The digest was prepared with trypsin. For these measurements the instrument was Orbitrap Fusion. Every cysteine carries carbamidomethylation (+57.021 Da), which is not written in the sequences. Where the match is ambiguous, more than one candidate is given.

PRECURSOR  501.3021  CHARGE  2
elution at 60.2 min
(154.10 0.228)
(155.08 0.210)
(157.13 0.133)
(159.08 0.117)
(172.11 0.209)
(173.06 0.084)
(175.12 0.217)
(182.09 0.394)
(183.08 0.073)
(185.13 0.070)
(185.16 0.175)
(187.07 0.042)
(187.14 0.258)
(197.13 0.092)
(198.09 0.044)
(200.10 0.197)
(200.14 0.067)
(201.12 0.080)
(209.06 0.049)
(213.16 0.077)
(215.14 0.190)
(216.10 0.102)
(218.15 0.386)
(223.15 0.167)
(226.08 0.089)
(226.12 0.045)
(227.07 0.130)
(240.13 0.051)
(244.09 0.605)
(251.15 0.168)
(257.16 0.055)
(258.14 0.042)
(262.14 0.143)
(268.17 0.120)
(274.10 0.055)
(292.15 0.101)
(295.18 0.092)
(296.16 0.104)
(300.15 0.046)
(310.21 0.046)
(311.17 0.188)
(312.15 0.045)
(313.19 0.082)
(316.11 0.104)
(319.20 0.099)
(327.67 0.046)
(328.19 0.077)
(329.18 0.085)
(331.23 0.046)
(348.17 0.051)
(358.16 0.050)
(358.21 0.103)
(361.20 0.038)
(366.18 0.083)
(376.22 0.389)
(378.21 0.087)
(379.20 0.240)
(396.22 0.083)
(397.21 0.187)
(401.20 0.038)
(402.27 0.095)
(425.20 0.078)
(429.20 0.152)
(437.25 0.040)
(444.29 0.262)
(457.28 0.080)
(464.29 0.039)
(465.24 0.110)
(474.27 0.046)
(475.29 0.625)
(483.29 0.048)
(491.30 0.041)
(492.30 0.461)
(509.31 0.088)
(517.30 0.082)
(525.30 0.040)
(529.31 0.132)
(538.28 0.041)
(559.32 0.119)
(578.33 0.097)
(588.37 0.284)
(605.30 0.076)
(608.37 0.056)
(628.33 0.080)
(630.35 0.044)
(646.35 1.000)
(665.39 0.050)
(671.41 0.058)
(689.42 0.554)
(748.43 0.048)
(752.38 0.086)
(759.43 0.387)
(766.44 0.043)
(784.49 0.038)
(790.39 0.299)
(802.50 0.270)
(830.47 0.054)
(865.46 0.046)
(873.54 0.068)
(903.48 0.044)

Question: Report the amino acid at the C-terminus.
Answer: K (lysine).

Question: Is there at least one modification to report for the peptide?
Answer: No reportable modification.

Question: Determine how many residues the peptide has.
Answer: Length: 10 residues.

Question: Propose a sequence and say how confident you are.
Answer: QAITIVGTAK [confident, 99%]

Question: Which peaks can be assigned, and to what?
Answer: a2 = 172.11, b2-H2O = 182.09, b2-NH3 = 183.08, b2 = 200.10, y2-H2O = 200.14, y2-NH3 = 201.12, y2 = 218.15, int(VGT-H2O) = 240.13, int(VGT) = 258.14, b3-H2O = 295.18, b3-NH3 = 296.16, b3 = 313.19, y3 = 319.20, int(VGTA) = 329.18, y4-H2O = 358.21, y4 = 376.22, b4-H2O = 396.22, b4-NH3 = 397.21, y5-H2O = 457.28, y5 = 475.29, p-H2O^2+ = 492.30, b5-H2O = 509.31, y6 = 588.37, b6-H2O = 608.37, b7-H2O = 665.39, y7-H2O = 671.41, y7 = 689.42, b8-H2O = 766.44, y8-H2O = 784.49, y8 = 802.50, y9 = 873.54
Likely interfering peptide: DQIEDAIAK, 2+, precursor 501.76. Ions: b2 = 244.09, y3 = 331.23, y4 = 402.27, y5 = 517.30, y7 = 759.43